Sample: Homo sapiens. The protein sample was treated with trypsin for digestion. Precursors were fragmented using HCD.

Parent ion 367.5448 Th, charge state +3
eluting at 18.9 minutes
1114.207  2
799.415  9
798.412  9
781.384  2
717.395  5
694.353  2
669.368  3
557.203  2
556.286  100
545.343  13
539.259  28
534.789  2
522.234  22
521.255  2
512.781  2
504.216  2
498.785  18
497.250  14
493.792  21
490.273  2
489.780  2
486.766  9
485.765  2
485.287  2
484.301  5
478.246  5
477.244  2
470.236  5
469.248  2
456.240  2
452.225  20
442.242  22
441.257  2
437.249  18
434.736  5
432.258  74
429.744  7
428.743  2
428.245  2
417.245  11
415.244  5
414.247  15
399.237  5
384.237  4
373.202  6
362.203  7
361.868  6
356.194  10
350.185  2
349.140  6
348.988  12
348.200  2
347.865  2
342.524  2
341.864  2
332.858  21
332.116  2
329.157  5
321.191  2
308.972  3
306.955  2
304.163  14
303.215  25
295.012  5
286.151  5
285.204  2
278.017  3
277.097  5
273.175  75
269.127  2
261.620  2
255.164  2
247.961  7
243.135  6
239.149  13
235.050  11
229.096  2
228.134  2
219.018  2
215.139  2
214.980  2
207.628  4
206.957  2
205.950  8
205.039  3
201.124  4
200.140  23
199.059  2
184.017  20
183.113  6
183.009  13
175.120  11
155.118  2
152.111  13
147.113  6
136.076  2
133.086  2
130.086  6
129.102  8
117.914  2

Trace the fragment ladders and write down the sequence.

The precursor, m/z 367.5448 with charge state 3+, has neutral mass 1099.613 Da.

Series: y; read from: C-terminus; start: water plus a proton (19.018):
y1 147.113: +128.095 = K
y2 303.215: +156.102 = R
y3 432.258: +129.043 = E
y4 545.343: +113.085 = L/I
y6 717.395: +172.052 = perhaps D + G (order unknown)
Delta mass, final y ion to intact peptide (MH+): 383.22 = a stretch that the mass alone does not identify

b ladder (N-terminus first), start = proton (1.007):
b2 228.134: +227.127 = perhaps A + R, or L/I + N, or Q + V (order unknown)
b3 384.237: +156.103 = R
b4 441.257: +57.020 = G
b5 556.286: +115.029 = D
b6 669.368: +113.082 = L/I
b7 798.412: +129.044 = E
Delta mass, final b ion to full peptide (MH+ minus water): 284.20 = perhaps K + R (order unknown)

Reading, N- to C-terminus: (227.127 Da)RGDLERK (unresolved stretches are given as masses). Leu and Ile weigh the same, so both are written L.

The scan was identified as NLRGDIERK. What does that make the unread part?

The gap of 227.127 is NL, calculated 227.127.
Total: 1099.610 Da calculated, 1099.613 Da from the precursor.

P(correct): 99%
Fragment annotation: 129.102 y1-H2O, 130.086 y1-NH3, 147.113 y1, 152.111 y2(2+), 200.140 a2, 207.628 y3-H2O(2+), 215.139 int. IE-CO, 228.134 b2, 243.135 int. IE, 273.175 y4(2+), 285.204 y2-H2O, 286.151 int. ER, 303.215 y2, 329.157 int. RGD, 361.868 parent-NH3(3+), 362.203 parent-NH3(3+) isotope, 384.237 b3, 399.237 int. IER, 414.247 y3-H2O, 428.245 y7-H2O(2+), 428.743 y7-H2O(2+) isotope, 432.258 y3, 437.249 y7(2+), 441.257 b4, 442.242 int. LRGD, 469.248 b8-NH3(2+), 493.792 y8(2+), 539.259 b5-NH3, 545.343 y4, 556.286 b5, 669.368 b6, 717.395 y6, 781.384 b7-NH3, 798.412 b7, 799.415 b7 isotope